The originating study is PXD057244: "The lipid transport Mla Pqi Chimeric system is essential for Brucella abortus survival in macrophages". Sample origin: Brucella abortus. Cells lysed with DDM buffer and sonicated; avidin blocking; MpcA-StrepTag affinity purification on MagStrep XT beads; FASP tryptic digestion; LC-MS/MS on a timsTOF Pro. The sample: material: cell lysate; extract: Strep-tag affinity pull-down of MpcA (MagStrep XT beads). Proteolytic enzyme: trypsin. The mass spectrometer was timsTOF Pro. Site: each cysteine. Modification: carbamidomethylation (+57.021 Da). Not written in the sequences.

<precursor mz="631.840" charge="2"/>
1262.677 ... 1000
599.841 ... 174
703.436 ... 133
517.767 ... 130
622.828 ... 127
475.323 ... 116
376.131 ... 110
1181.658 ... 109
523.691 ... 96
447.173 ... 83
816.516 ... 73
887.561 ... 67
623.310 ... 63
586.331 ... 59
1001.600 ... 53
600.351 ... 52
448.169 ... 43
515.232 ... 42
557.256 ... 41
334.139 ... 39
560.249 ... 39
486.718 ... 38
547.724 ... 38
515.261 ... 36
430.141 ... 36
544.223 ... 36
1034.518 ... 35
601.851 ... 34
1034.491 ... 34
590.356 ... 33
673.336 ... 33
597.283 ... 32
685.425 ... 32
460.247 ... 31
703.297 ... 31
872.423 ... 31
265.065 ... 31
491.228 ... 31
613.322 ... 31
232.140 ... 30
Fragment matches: y4 (475.323) | y5 +D (590.356) | y6 +L (703.436) | y7 +L (816.516) | y8 +A (887.561) | y9 +N (1001.600) | b3 +M[+15.9949]NN (376.131) | b4 +A (447.173) | b5 +L (560.249) | b6 +L (673.336) | y6-H2O (685.425) | b4-NH3 (430.141) | precursor-CH4SO++ (599.841) | precursor-H2O++ (622.828) | precursor (1262.677)
Best candidate: M[+15.9949]NNALLDSIKK
Confidence: 99%
Chemical formula: C53H95N15O18S | Monoisotopic mass: 1261.6700 Da | Bond coverage: 6 of 10 | Protein: Nitroreductase domain-containing protein (BruAb2_0725, Q577Q3) | Protein positions: 1-11 | Species: Brucella abortus | Precursor neutral mass: 1261.665 Da | Order not fixed by the main ion series: M1-N2, S8-K11